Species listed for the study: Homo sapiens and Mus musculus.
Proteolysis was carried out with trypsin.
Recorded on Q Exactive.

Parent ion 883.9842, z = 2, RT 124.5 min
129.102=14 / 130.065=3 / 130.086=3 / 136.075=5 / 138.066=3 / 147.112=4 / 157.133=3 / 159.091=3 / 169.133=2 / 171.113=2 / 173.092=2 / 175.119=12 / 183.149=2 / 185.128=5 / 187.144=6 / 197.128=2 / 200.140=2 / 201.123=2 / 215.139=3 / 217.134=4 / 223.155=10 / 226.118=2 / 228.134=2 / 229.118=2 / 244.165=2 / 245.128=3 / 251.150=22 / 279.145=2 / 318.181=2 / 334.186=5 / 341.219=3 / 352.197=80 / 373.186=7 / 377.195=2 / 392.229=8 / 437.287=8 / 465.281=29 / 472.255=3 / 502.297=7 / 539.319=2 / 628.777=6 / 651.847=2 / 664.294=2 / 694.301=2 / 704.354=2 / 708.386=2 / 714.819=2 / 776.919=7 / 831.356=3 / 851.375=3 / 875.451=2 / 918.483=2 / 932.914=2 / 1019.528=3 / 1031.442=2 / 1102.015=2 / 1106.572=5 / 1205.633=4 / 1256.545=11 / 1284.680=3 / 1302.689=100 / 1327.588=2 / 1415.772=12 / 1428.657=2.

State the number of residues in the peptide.
16 residues long.

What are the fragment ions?
175.119 y1, 502.297 y4, 704.354 y6, 918.483 y8, 1019.528 y9, 1106.572 y10, 1205.633 y11, 1302.689 y12, 651.847 y12^2, 1415.772 y13, 708.386 y13^2, 776.919 y14^2, 215.139 b2, 352.197 b3, 465.281 b4, 1284.680 y12-18, 197.128 b2-18, 334.186 b3-18, 187.144 a2, 437.287 a4, 201.123 LS internal, 223.155 LH-28 internal, 229.118 LD internal, 251.150 LH internal

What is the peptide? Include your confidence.
TLHLPVSTTLSDVLDR
How sure: 99%

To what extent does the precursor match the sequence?
The computed m/z is 883.9860; the error is therefore -2.0 ppm.

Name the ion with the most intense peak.
m/z 1302.689 corresponds to y12, i.e. the last 12 residues (PVSTTLSDVLDR), charge 1+.

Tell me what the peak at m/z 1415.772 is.
Identity of m/z 1415.772: y13 - the last 13 residues (LPVSTTLSDVLDR), charge 1+.

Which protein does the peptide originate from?
Dual E2 ubiquitin-conjugating enzyme/E3 ubiquitin-protein ligase BIRC6 (BIRC6, Q9NR09, Homo sapiens), residues 3857 to 3872 (other genes whose proteins hold it: 1).